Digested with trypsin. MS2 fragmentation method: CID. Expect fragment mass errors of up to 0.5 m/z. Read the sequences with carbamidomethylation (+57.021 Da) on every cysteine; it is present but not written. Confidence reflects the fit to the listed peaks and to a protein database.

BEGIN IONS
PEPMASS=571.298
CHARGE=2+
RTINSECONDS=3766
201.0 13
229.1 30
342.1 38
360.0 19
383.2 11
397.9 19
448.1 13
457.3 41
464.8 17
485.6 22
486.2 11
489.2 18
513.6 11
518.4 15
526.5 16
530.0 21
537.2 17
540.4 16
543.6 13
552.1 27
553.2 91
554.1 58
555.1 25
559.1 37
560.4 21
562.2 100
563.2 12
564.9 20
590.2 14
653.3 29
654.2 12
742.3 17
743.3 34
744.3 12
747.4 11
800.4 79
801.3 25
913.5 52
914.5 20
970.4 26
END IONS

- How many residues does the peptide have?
  It contains 9 residues.

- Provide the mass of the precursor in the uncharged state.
  Using (m/z − 1.00728) × 2, the mass is 1140.581 Da.

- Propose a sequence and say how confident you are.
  {"DIIFTYDVR": "98%"}

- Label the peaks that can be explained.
  * 201.0 = a2
* 229.1 = b2
* 342.1 = b3
* 457.3 = y7++
* 489.2 = b4
* 552.1 = y4
* 562.2 = p-H2O++
* 590.2 = b5
* 653.3 = y5
* 654.2 = y5 isotope
* 800.4 = y6
* 801.3 = y6 isotope
* 913.5 = y7
* 914.5 = y7 isotope

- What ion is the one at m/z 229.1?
  The m/z 229.1 peak is b2, meaning the first 2 residues (DI), charge 1+.

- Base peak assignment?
  What appears at m/z 562.2 is p-H2O++, namely the whole peptide after loss of water.